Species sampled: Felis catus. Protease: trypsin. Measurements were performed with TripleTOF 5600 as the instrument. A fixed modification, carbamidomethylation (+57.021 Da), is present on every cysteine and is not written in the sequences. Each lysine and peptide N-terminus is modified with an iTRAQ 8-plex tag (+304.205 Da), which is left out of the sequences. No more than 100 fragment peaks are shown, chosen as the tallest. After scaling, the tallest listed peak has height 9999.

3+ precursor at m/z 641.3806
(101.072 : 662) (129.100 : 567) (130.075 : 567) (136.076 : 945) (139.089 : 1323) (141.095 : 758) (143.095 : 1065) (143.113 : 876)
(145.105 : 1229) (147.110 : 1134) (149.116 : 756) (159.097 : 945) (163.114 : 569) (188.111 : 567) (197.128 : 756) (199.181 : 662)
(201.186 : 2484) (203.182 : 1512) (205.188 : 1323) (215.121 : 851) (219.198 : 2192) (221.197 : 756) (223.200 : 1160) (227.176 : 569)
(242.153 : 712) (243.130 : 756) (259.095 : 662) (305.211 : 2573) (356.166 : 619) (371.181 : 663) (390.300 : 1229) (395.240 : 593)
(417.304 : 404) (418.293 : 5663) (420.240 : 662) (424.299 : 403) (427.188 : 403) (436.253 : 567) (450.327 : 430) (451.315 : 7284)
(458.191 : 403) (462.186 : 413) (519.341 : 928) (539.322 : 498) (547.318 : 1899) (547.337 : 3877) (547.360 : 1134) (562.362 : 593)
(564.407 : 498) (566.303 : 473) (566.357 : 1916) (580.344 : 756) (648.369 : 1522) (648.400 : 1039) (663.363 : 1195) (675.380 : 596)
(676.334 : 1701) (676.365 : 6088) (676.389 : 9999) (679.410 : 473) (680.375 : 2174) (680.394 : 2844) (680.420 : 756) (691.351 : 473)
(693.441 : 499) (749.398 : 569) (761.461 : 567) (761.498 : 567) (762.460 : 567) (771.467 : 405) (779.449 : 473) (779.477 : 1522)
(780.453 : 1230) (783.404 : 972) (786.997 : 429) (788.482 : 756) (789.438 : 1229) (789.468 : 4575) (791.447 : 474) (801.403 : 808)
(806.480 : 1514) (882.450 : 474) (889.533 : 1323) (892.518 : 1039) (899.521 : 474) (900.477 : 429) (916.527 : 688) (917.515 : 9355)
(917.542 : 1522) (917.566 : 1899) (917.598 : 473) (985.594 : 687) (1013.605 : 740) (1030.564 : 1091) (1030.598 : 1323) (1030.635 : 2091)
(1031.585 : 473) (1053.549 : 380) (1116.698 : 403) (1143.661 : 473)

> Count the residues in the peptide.
Its length is 11 residues.

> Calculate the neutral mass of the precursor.
Subtract 1.00728 from the m/z and multiply the result by 3: 1921.120 Da.

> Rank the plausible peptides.
IEELQLIVNDK, confident

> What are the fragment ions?
tag ion 305.21
a1 390.30
b1 418.29
y1 451.32
a2 519.34
b2 547.34
y3-NH3 663.36
b3 676.37
y3 680.39
a4 761.46
y4 779.45
b4 789.47
b5-H2O 899.52
b5-NH3 900.48
b5 917.52
b6 1030.60

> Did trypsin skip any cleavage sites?
There are none.